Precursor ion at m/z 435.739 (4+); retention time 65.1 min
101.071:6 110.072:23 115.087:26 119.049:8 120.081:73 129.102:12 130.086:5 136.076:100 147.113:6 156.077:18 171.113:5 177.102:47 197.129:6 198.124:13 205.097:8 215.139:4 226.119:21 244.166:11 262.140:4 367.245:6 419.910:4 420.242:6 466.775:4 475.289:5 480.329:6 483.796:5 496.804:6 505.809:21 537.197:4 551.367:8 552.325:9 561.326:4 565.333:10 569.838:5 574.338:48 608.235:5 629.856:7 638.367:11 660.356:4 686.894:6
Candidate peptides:
1. GFYPQPTPRALRTVH (90%)
Modified residues: none | Neutral mass: 1738.927 Da | Stretches of unproven order: G1-F2, P6-T7, P8-V14
Explained peaks: {"101.071": "immonium Q", "110.072": "immonium H", "120.081": "immonium F", "136.076": "immonium Y", "156.077": "y(1)", "177.102": "a(2)", "198.124": "PQ-CO internal", "205.097": "b(2)", "226.119": "PQ internal", "466.775": "y(8)-NH3^2+", "475.289": "y(8)^2+", "565.333": "y(10)-H2O^2+", "574.338": "y(10)^2+", "629.856": "y(11)-NH3^2+", "638.367": "y(11)^2+", "686.894": "y(12)^2+"}

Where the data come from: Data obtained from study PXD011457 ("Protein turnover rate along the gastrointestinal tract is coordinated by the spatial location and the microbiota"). The sample under study is from Mus musculus. Digest: trypsin. These are HCD spectra.